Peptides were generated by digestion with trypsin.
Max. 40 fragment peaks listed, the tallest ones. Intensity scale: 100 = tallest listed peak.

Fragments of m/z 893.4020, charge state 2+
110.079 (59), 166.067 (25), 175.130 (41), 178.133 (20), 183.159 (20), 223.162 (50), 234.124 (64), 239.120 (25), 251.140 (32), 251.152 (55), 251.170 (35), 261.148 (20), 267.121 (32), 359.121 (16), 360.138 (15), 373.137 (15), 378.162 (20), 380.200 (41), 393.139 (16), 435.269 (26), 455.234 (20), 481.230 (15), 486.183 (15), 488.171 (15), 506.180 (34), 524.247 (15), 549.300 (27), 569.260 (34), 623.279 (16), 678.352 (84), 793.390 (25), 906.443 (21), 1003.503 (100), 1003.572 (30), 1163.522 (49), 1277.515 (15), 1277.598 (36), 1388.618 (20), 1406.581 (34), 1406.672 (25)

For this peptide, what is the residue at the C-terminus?
Arginine, R.

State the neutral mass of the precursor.
Applying (m/z − 1.00728) × 2 yields 1784.789 Da.

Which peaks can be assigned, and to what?
223.162 = a2, 251.152 = b2, 359.121 = int DEN, 373.137 = int EEN, 380.200 = b3, 435.269 = y3, 506.180 = int DENF, 549.300 = y4, 569.260 = int PIDEN, 623.279 = b5, 678.352 = y5, 793.390 = y6, 906.443 = y7, 1003.503 = y8, 1163.522 = y9, 1277.598 = y10, 1388.618 = y11-H2O, 1406.672 = y11

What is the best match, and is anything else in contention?
LHEENC(+57.02)PIDENFIR
Match confidence: 0.99

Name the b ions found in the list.
b2, b3 and b5.

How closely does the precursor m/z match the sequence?
Since the calculated m/z is 893.4149, the error works out to -14.4 ppm.

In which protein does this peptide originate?
Replicative DNA helicase (A0A6F8EFF1, Helicobacter pylori), residues 55 to 68 (not unique: other genes encoding it, 4).